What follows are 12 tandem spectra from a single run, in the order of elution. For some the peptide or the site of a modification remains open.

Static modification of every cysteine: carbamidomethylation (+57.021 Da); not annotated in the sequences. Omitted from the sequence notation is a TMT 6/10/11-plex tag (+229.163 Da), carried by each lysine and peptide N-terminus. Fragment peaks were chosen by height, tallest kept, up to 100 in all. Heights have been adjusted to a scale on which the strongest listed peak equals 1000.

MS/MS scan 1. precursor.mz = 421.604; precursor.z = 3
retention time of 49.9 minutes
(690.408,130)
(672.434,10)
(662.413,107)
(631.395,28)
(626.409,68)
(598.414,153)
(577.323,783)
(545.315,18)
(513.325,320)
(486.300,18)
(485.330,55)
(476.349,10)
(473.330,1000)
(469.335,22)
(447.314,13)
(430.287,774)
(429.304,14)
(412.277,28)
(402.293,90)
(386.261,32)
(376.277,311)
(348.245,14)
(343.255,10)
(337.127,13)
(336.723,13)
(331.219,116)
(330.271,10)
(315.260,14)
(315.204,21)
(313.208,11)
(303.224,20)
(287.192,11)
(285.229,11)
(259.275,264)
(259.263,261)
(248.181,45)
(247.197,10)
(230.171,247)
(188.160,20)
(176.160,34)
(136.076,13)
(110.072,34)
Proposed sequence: TVM(ox)IVPK at M+1, probability 0.99
Intensity explained: 77%
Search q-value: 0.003
From protein: Ribosomal RNA small subunit methyltransferase A (rsmA, P37468)
Taxon: Bacillus subtilis
Fragment ions: 230.171 -> tag ion, 303.224 -> a1, 331.219 -> b1, 376.277 -> y1, 402.293 -> a2, 412.277 -> b2-H2O, 430.287 -> b2, 473.330 -> y2, 513.325 -> b3-CH4SO, 577.323 -> b3, 626.409 -> b4-CH4SO, 662.413 -> a4, 690.408 -> b4

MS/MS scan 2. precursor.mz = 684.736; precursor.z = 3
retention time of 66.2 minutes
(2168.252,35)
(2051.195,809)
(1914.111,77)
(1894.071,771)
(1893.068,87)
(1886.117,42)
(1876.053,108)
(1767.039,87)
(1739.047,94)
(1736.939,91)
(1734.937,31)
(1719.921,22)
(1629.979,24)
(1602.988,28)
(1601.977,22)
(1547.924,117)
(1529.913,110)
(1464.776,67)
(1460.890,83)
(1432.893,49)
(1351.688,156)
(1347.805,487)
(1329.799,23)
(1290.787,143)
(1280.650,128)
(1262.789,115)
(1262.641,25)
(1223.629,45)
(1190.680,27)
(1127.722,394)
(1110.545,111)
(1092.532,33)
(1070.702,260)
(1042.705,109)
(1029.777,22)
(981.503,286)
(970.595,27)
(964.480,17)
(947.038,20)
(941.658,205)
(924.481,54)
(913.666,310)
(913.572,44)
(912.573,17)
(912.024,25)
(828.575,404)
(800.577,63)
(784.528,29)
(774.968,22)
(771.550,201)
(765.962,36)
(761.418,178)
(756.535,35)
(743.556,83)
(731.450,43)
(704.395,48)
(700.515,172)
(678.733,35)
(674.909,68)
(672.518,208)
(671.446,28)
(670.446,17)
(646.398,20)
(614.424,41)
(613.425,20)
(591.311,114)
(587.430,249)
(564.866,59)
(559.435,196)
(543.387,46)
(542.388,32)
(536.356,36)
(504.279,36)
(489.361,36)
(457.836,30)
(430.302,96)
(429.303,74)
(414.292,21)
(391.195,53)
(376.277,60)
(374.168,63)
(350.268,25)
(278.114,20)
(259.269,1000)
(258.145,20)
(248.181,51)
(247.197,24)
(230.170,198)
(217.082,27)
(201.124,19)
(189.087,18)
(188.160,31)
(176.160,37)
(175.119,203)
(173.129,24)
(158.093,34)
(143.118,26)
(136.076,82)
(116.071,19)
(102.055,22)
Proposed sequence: KIAGLEGYGLSISER at M+1, probability 0.99
Intensity explained: 65%
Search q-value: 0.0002
From protein: Riboflavin biosynthesis protein RibBA (ribBA, P17620)
Taxon: Bacillus subtilis
Fragment ions: 102.055 -> immonium E, 136.076 -> immonium Y, 158.093 -> y1-NH3, 173.129 -> internal LS-CO, 175.119 -> y1, 189.087 -> internal SE-CO, 201.124 -> internal LS, 217.082 -> internal SE, 230.170 -> tag ion, 258.145 -> internal GLS, 278.114 -> internal GYG, 374.168 -> y3-NH3, 391.195 -> y3, 504.279 -> y4, 559.435 -> a1, 587.430 -> b1, 591.311 -> y5, 672.518 -> a2, 678.733 -> parent-NH3^3, 700.515 -> b2, 704.395 -> y6, 743.556 -> a3, 761.418 -> y7, 771.550 -> b3, 800.577 -> a4, 828.575 -> b4, 913.666 -> a5, 924.481 -> y8, 941.658 -> b5, 964.480 -> y9-NH3, 981.503 -> y9, 1042.705 -> a6, 1070.702 -> b6, 1092.532 -> y10-H2O, 1110.545 -> y10, 1127.722 -> b7, 1223.629 -> y11, 1262.641 -> y12-H2O, 1262.789 -> a8, 1280.650 -> y12, 1290.787 -> b8, 1329.799 -> b9-H2O, 1347.805 -> b9, 1351.688 -> y13, 1432.893 -> a10, 1460.890 -> b10, 1464.776 -> y14, 1529.913 -> b11-H2O, 1547.924 -> b11, 2051.195 -> parent

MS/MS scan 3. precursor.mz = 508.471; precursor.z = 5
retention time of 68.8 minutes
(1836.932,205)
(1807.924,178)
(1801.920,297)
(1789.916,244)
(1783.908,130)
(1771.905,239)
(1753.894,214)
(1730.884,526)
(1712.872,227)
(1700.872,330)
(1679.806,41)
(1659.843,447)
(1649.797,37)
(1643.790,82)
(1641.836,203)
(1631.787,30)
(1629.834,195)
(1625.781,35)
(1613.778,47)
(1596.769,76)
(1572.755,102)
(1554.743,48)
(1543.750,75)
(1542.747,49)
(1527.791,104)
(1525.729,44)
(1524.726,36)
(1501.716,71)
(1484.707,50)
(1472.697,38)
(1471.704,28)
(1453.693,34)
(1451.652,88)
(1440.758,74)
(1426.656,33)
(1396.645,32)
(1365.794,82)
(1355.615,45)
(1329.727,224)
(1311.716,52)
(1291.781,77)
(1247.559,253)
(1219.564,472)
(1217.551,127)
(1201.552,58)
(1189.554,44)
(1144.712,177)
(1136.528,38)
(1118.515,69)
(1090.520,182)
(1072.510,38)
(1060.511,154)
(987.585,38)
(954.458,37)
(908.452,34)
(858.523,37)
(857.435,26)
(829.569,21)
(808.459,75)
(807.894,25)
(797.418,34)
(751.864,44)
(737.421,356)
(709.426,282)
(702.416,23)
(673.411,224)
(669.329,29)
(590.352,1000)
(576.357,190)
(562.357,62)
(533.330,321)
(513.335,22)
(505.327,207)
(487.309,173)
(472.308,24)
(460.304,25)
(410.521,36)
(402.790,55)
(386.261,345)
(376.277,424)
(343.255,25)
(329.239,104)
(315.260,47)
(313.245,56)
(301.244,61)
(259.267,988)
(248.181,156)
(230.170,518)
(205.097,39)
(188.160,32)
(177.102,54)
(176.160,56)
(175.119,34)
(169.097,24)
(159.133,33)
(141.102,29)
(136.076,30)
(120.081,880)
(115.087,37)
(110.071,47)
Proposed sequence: VGFGFAAGGSEFGGKPAEK with a calcium ion in place of two protons (+37.947 Da); the site is not settled, probability 0.90
From protein: Uncharacterized spore protein YtfJ (ytfJ, O34806)
Taxon: Bacillus subtilis
Fragment ions: 120.081 -> immonium F, 141.102 -> internal PA-CO, 169.097 -> internal PA, 177.102 -> internal GF-CO, 205.097 -> internal GF, 230.170 -> tag ion, 301.244 -> a1, 329.239 -> b1, 376.277 -> y1, 386.261 -> b2, 472.308 -> internal GGK, 487.309 -> y2-H2O, 533.330 -> b3, 562.357 -> a4, 576.357 -> y3, 590.352 -> b4, 673.411 -> y4, 709.426 -> a5, 737.421 -> b5, 808.459 -> b6, 857.435 -> y13-NH3^2, 1144.712 -> y7, 1219.564 -> a11, 1247.559 -> b11, 1291.781 -> y8, 1440.758 -> y9-H2O, 1451.652 -> b13, 1527.791 -> y10-H2O, 1641.836 -> y12-H2O, 1659.843 -> y12, 1712.872 -> y13-H2O, 1730.884 -> y13, 1783.908 -> y14-H2O, 1801.920 -> y14

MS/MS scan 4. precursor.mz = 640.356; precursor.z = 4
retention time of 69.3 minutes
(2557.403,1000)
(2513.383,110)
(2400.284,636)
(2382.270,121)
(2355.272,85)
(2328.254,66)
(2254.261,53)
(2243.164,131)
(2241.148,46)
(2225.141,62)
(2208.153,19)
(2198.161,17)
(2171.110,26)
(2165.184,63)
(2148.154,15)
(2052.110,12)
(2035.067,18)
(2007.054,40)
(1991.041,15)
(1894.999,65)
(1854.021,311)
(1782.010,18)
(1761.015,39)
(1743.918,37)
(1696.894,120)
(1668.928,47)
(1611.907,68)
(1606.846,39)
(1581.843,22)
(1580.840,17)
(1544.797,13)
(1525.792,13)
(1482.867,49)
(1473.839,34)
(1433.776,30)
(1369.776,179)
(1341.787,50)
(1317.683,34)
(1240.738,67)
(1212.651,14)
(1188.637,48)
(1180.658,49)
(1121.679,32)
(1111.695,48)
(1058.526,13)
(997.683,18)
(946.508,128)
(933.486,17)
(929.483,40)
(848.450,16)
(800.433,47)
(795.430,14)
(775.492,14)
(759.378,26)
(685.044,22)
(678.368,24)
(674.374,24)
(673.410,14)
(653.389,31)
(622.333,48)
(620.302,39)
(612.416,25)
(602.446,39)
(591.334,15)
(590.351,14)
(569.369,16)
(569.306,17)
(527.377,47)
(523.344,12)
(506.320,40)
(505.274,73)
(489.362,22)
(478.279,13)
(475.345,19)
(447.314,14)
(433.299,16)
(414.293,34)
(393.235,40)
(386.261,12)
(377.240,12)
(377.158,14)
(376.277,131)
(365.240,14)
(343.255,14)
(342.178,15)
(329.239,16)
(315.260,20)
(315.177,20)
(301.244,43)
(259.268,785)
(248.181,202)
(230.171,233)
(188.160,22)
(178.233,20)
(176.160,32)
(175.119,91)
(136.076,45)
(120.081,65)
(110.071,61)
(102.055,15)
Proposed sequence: YLFTKEELEGLRDQTTR at M+1, probability 0.99
Intensity explained: 38%
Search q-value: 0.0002
From protein: 33 kDa chaperonin (hslO, P37565)
Taxon: Bacillus subtilis
Fragment ions: 102.055 -> immonium E, 120.081 -> immonium F, 136.076 -> immonium Y, 175.119 -> y1, 230.171 -> tag ion, 365.240 -> a1, 393.235 -> b1, 505.274 -> y4, 506.320 -> b2, 620.302 -> y5, 653.389 -> b3, 759.378 -> y6-NH3, 929.483 -> y8-NH3, 946.508 -> y8, 1058.526 -> y9-NH3, 1111.695 -> b5, 1188.637 -> y10, 1240.738 -> b6, 1317.683 -> y11, 1341.787 -> a7, 1369.776 -> b7, 1482.867 -> b8, 1611.907 -> b9, 1668.928 -> b10, 1782.010 -> b11, 2035.067 -> y15-NH3, 2052.110 -> y15, 2148.154 -> y16-NH3, 2165.184 -> y16, 2557.403 -> parent

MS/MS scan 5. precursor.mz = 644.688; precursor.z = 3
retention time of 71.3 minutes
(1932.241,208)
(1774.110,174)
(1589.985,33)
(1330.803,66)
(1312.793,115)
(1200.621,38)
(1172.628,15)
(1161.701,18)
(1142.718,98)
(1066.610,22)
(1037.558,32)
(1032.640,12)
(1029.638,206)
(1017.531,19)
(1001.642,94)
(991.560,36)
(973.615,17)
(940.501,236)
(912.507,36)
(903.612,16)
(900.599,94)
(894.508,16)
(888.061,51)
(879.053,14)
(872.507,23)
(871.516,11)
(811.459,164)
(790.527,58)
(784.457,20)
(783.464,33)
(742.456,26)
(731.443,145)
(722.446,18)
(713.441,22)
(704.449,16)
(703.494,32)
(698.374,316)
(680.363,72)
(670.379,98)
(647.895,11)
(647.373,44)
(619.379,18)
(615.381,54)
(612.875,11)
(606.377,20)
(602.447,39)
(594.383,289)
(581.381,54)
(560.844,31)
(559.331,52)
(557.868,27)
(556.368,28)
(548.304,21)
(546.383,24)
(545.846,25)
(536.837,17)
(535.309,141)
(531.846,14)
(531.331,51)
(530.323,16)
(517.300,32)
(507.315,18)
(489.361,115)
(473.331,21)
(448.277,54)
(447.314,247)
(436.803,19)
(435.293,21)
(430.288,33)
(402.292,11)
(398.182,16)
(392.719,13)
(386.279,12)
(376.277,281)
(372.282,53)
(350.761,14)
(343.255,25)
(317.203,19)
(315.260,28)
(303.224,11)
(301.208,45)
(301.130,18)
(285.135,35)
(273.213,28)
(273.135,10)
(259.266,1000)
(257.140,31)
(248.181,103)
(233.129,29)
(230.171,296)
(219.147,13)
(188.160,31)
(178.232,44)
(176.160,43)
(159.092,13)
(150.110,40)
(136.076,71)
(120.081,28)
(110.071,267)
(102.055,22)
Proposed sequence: AFSYIEPYHFAK at M+1, probability 0.99
Intensity explained: 45%
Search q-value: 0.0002
From protein: Penicillin-binding protein 4 (pbpD, P40750)
Taxon: Bacillus subtilis
Fragment ions: 102.055 -> immonium E, 110.071 -> immonium H, 120.081 -> immonium F, 136.076 -> immonium Y, 230.171 -> tag ion, 273.213 -> a1, 301.208 -> b1, 376.277 -> y1, 398.182 -> internal PYH, 430.288 -> y2-NH3, 447.314 -> y2, 448.277 -> b2, 507.315 -> a3, 517.300 -> b3-H2O, 535.309 -> b3, 594.383 -> y3, 670.379 -> a4, 680.363 -> b4-H2O, 698.374 -> b4, 731.443 -> y4, 783.464 -> a5, 811.459 -> b5, 894.508 -> y5, 912.507 -> a6, 940.501 -> b6, 991.560 -> y6, 1037.558 -> b7, 1172.628 -> a8, 1200.621 -> b8

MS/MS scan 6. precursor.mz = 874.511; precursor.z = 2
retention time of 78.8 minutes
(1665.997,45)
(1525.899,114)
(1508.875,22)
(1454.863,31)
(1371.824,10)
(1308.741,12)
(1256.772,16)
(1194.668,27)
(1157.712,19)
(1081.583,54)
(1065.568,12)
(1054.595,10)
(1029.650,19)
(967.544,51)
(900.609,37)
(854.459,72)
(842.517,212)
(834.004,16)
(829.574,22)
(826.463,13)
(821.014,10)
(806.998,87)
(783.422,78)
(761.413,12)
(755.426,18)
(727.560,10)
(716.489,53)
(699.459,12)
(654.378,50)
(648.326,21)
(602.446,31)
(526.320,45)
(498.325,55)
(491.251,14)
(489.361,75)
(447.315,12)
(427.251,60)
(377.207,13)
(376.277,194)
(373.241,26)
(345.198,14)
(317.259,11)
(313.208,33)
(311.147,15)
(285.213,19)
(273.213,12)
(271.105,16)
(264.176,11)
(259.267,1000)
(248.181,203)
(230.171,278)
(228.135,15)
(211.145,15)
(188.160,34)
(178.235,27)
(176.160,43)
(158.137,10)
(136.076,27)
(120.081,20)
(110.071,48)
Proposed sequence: M(ox)NVQEALNLLK at M+1, probability 0.90
Intensity explained: 34%
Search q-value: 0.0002
From protein: Zinc-specific metallo-regulatory protein (zur, P54479)
Taxon: Bacillus subtilis
Fragment ions: 230.171 -> tag ion, 376.277 -> y1, 377.207 -> b1, 427.251 -> b2-CH4SO, 489.361 -> y2, 491.251 -> b2, 526.320 -> b3-CH4SO, 602.446 -> y3, 654.378 -> b4-CH4SO, 699.459 -> y4-NH3, 716.489 -> y4, 783.422 -> b5-CH4SO, 829.574 -> y5, 854.459 -> b6-CH4SO, 900.609 -> y6, 967.544 -> b7-CH4SO, 1029.650 -> y7, 1081.583 -> b8-CH4SO, 1157.712 -> y8, 1194.668 -> b9-CH4SO, 1256.772 -> y9

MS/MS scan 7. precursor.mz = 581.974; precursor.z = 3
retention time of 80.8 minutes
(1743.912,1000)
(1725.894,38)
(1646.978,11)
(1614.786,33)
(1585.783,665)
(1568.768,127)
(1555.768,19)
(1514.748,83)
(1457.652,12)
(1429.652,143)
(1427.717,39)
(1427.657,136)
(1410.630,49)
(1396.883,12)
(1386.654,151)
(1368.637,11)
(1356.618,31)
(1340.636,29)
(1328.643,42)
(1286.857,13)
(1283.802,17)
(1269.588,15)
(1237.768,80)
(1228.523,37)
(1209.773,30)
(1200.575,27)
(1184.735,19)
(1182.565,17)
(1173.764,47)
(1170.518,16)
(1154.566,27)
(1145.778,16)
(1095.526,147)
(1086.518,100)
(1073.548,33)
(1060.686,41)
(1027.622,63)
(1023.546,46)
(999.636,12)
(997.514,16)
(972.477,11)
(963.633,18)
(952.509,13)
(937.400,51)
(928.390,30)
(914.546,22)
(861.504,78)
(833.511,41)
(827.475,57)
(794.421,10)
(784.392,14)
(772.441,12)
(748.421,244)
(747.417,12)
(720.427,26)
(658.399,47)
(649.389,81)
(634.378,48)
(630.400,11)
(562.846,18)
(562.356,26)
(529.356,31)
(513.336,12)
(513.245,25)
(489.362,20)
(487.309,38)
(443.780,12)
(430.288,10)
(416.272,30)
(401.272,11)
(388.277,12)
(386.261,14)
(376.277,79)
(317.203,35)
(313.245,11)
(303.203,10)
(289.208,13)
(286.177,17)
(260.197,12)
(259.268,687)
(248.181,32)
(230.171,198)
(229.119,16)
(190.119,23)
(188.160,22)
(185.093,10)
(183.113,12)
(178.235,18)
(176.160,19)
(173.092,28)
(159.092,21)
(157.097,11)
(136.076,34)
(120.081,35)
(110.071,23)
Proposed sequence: SVLENWDSWK and a sodium ion in place of a proton (+21.982 Da), position not fixed by the fragments, probability 0.40
Fragment ions: 159.092 -> immonium W, 230.171 -> tag ion, 289.208 -> a1, 317.203 -> b1, 376.277 -> y1, 388.277 -> a2, 416.272 -> b2, 529.356 -> b3, 562.356 -> y2, 630.400 -> a4, 649.389 -> y3, 658.399 -> b4, 772.441 -> b5, 972.477 -> y5, 1086.518 -> y6, 1095.526 -> b7, 1154.566 -> a8, 1182.565 -> b8, 1328.643 -> y8, 1368.637 -> b9, 1427.717 -> y9, 1743.912 -> parent

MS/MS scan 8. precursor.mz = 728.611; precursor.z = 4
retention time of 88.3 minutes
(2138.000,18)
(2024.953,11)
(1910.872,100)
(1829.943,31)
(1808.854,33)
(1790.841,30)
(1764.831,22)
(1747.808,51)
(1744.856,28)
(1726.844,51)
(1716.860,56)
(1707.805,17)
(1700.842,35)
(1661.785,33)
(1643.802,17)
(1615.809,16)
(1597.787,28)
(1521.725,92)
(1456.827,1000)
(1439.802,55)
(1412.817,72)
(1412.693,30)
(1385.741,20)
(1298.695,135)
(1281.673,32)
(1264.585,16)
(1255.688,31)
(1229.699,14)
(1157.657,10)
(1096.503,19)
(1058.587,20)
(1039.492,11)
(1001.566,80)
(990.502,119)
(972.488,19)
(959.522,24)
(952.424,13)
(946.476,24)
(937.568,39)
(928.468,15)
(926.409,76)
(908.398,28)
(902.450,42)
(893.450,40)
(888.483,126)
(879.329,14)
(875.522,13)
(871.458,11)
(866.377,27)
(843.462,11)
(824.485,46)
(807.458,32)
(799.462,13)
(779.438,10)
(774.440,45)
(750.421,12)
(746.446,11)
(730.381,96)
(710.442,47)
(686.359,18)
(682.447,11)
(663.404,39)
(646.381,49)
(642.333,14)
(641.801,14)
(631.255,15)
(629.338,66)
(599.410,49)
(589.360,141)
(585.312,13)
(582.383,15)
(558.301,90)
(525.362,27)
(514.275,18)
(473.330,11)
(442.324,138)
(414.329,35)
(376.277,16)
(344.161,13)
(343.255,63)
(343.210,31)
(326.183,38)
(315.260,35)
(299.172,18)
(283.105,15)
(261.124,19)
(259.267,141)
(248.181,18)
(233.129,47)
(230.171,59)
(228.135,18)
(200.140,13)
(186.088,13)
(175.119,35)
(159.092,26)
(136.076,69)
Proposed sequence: IVM(ox)GQNLYGYDWTLPYTAGGTPAR + a sodium ion in place of a proton (+21.982 Da) (site open), probability 0.90
Fragment ions: 136.076 -> immonium Y, 159.092 -> immonium W, 175.119 -> y1, 186.088 -> internal AGG, 230.171 -> tag ion, 315.260 -> a1, 326.183 -> y3-NH3, 343.210 -> y3, 343.255 -> b1, 414.329 -> a2, 442.324 -> b2, 525.362 -> b3-CH4SO, 558.301 -> y6, 582.383 -> b4-CH4SO, 589.360 -> b3, 629.338 -> y7, 646.381 -> b4, 710.442 -> b5-CH4SO, 730.381 -> y8, 746.446 -> a5, 774.440 -> b5, 824.485 -> b6-CH4SO, 871.458 -> b6-NH3, 888.483 -> b6, 893.450 -> y9, 937.568 -> b7-CH4SO, 972.488 -> y10-H2O, 990.502 -> y10, 1001.566 -> b7, 1157.657 -> b9-CH4SO, 1521.725 -> b11, 1643.802 -> b12-CH4SO, 1707.805 -> b12, 1744.856 -> b13-CH4SO, 1747.808 -> y16, 1790.841 -> b13-H2O, 1808.854 -> b13, 1910.872 -> y17, 2138.000 -> y19

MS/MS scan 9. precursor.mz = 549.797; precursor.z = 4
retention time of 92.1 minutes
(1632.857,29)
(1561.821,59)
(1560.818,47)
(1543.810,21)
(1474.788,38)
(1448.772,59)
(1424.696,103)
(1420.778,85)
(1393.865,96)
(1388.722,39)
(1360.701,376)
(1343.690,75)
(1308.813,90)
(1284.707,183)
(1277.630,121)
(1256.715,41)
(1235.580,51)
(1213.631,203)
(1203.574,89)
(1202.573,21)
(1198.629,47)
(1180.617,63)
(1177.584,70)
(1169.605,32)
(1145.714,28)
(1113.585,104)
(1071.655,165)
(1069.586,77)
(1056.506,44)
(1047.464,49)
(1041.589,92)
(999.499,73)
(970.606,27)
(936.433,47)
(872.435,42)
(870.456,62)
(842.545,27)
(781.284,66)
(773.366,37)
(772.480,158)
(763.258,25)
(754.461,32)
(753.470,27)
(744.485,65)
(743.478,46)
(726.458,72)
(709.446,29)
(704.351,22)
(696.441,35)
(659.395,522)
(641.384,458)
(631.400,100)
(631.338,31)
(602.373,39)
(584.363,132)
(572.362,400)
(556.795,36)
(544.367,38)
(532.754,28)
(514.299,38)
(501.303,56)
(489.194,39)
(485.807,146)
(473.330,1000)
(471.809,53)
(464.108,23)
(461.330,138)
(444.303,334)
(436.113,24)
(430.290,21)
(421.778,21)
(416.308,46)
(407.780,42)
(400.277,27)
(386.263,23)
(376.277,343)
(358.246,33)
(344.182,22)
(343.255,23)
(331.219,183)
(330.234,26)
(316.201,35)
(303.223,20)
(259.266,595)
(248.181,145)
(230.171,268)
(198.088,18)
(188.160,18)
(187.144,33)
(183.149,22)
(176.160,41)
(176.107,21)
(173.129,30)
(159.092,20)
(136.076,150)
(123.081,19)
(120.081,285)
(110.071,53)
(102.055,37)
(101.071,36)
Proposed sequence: TLQSLFTIEYM(ox)EPK + a sodium ion in place of a proton (+21.982 Da) (site open), probability 0.90
From protein: Inner spore coat protein H (cotH, Q45535)
Taxon: Bacillus subtilis
Fragment ions: 101.071 -> immonium Q, 102.055 -> immonium E, 120.081 -> immonium F, 136.076 -> immonium Y, 230.171 -> tag ion, 303.223 -> a1, 331.219 -> b1, 376.277 -> y1, 416.308 -> a2, 444.303 -> b2, 473.330 -> y2, 544.367 -> a3, 572.362 -> b3, 584.363 -> y3-H2O, 602.373 -> y3, 631.400 -> a4, 641.384 -> b4-H2O, 659.395 -> b4, 744.485 -> a5, 754.461 -> b5-H2O, 772.480 -> b5, 999.499 -> y6-CH4SO, 1213.631 -> y8-CH4SO, 1256.715 -> a9, 1277.630 -> y8, 1284.707 -> b9, 1360.701 -> y9-CH4SO, 1424.696 -> y9, 1560.818 -> y11-CH4SO, 1561.821 -> y11-CH4SO iso1

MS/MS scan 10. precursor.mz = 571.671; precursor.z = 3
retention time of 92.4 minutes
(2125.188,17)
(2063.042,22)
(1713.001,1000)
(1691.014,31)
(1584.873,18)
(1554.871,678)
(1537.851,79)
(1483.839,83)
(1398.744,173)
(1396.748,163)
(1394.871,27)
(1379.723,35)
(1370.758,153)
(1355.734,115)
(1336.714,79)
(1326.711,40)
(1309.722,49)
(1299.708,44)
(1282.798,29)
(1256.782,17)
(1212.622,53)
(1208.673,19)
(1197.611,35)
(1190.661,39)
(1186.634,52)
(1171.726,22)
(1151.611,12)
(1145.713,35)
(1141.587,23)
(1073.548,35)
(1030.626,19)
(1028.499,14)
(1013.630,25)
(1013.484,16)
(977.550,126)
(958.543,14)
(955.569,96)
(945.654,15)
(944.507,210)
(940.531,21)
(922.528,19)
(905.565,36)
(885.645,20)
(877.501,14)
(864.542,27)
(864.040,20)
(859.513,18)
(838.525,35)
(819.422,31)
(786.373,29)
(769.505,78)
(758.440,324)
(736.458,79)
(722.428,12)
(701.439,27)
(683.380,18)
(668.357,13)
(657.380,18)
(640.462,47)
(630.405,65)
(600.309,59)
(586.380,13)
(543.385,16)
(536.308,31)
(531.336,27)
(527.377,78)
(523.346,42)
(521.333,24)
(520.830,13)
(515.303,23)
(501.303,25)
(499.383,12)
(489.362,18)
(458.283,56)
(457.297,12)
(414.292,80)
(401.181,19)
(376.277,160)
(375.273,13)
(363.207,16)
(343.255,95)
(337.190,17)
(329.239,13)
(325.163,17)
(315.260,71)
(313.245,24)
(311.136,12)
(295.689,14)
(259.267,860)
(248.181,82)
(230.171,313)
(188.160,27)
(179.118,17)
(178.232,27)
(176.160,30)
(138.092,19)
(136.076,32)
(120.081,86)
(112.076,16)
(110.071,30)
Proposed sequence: LALLEADVNFK and a sodium ion in place of a proton (+21.982 Da), position not fixed by the fragments, probability 0.90
From protein: Signal recognition particle protein (ffh, P37105)
Taxon: Bacillus subtilis
Fragment ions: 120.081 -> immonium F, 230.171 -> tag ion, 315.260 -> a1, 343.255 -> b1, 376.277 -> y1, 414.292 -> b2, 499.383 -> a3, 523.346 -> y2, 527.377 -> b3, 640.462 -> b4, 736.458 -> y4, 769.505 -> b5, 944.507 -> y6, 977.550 -> b7, 1073.548 -> y7, 1186.634 -> y8, 1190.661 -> b9, 1299.708 -> y9, 1370.758 -> y10, 1713.001 -> parent

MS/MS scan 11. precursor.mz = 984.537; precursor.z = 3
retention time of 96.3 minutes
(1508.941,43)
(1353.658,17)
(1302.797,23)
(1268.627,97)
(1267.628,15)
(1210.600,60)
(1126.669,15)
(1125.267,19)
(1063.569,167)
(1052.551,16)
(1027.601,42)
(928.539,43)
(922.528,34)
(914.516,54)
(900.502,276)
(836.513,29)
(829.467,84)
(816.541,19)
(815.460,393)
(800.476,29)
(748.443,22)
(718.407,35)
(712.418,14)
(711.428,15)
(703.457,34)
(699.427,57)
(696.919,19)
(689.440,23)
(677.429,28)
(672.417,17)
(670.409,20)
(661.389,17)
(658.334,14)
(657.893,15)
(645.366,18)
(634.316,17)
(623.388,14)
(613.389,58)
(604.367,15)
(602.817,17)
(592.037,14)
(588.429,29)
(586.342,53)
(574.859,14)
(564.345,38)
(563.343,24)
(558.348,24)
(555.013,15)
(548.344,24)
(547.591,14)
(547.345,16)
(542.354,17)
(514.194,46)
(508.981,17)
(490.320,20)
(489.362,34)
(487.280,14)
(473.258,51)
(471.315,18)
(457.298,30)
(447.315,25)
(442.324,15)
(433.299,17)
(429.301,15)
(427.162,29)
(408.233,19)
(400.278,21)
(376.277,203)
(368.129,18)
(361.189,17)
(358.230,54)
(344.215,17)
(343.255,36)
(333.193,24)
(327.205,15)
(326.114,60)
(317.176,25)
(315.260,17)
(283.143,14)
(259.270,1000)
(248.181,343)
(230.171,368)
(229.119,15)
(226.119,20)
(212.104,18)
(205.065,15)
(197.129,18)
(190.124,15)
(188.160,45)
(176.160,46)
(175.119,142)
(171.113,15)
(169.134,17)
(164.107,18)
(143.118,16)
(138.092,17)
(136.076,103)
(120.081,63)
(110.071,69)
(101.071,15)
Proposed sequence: IQAASEAYM(ox)GLVESGVGLIPGGGGNK at M+2, probability 0.99
Intensity explained: 40%
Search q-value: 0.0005
From protein: Probable 3-hydroxyacyl-CoA dehydrogenase (fadN, O32178)
Taxon: Bacillus subtilis
Fragment ions: 101.071 -> immonium Q, 136.076 -> immonium Y, 212.104 -> internal PGG, 230.171 -> tag ion, 315.260 -> a1, 327.205 -> internal GVGL, 343.255 -> b1, 368.129 -> internal YM(ox)G, 376.277 -> y1, 408.233 -> y7^2, 471.315 -> b2, 490.320 -> y2, 542.354 -> b3, 547.345 -> y3, 548.344 -> y3 iso1, 604.367 -> y4, 613.389 -> b4, 661.389 -> y5, 718.407 -> y6, 815.460 -> y7, 829.467 -> b6, 900.502 -> b7, 928.539 -> y8, 1052.551 -> y20-NH3^2, 1063.569 -> b8, 1210.600 -> b9, 1267.628 -> b10, 1268.627 -> b10 iso1

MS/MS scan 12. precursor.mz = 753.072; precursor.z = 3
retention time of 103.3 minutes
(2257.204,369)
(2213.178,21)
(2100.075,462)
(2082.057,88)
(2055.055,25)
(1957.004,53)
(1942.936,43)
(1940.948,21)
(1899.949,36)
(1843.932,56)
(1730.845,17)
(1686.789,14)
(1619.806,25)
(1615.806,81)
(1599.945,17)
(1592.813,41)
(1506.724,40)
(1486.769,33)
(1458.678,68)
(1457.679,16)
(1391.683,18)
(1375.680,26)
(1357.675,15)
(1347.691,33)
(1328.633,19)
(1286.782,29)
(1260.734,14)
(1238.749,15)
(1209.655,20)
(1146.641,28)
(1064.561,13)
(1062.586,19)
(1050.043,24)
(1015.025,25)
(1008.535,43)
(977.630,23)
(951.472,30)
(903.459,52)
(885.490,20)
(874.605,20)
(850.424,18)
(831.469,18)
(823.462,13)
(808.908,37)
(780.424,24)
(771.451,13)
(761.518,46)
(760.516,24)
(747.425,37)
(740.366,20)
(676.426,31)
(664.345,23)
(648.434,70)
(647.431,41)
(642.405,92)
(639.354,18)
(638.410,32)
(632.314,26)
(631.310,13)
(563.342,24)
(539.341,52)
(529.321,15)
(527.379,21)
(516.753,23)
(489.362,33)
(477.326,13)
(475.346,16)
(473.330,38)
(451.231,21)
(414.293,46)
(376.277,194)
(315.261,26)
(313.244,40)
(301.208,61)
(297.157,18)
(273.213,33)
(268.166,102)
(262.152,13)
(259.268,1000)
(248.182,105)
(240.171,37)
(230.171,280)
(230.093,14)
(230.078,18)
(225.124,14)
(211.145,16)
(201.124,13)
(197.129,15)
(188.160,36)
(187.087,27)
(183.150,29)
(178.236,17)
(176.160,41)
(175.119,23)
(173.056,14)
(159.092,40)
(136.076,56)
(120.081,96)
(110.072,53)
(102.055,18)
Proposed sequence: not identified

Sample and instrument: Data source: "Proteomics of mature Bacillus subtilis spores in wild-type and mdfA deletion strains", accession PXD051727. Organism: Bacillus subtilis PY79. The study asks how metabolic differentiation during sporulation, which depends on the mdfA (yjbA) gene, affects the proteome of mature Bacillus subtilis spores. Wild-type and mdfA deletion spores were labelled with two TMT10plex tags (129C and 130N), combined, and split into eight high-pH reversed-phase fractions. Enzyme used for proteolysis: trypsin. Note that the instrument was Orbitrap Fusion.